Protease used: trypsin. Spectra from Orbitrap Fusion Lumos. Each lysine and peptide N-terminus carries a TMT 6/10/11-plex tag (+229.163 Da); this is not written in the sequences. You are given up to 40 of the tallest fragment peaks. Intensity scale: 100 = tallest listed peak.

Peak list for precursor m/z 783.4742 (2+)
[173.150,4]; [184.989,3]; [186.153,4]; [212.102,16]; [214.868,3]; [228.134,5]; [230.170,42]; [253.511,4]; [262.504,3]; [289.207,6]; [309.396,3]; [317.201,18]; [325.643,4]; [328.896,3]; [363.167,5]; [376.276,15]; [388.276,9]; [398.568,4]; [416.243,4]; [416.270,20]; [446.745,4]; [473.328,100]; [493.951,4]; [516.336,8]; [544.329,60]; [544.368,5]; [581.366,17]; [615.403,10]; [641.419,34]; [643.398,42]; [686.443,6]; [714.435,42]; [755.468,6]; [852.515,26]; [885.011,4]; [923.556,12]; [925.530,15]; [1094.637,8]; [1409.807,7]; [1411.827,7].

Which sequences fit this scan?
1. SVQVAPNPAPK, probability 99%

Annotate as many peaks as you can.
212.102  PN internal
228.134  VQ internal
230.170  cleaved tag
289.207  a(1)
317.201  b(1)
376.276  y(1)
388.276  a(2)
416.270  b(2)
473.328  y(2)
516.336  a(3)
544.329  b(3)
544.368  y(3)
615.403  a(4)
641.419  y(4)
643.398  b(4)
686.443  a(5)
714.435  b(5)
755.468  y(5)
852.515  y(6)
923.556  y(7)
925.530  b(7)

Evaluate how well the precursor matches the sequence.
The computed m/z is 783.4744; the error is therefore -0.3 ppm.

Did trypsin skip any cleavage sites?
The peptide contains none.

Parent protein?
Cordon-bleu ubiquitin-like domain-containing protein (A0A8C0TMM2), residues 1150 to 1160 (shared; other genes: 15).